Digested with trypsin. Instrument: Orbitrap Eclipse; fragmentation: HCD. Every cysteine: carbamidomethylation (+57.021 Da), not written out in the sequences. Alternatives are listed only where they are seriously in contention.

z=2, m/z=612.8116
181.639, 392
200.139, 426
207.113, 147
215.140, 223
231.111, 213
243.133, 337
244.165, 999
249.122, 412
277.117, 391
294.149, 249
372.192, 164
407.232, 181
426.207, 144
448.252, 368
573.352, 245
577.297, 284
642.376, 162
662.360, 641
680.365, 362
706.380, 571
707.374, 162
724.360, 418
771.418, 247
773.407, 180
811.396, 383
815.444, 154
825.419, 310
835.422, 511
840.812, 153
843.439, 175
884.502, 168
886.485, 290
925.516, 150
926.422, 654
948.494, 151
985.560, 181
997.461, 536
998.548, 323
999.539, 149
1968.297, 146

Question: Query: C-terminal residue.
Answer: That is lysine (K).

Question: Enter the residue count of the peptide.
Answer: Residues: 10.

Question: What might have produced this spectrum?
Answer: EFIEGELLM(ox)K, 99%

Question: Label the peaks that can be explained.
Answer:
y6 706.380
y7 835.422
a2 249.122
b2 277.117
y2 294.149
y3 407.232
y8-64 884.502
b3-18 372.192

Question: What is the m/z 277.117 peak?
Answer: mz=277.117; ion=b2; description=the first 2 residues (EF), charge 1+

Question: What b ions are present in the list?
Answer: b2.

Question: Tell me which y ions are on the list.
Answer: y2, y3, y6 and y7.

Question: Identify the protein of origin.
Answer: Altered inheritance of mitochondria protein 9, mitochondrial (AIM9, P40053), residues 224 to 233.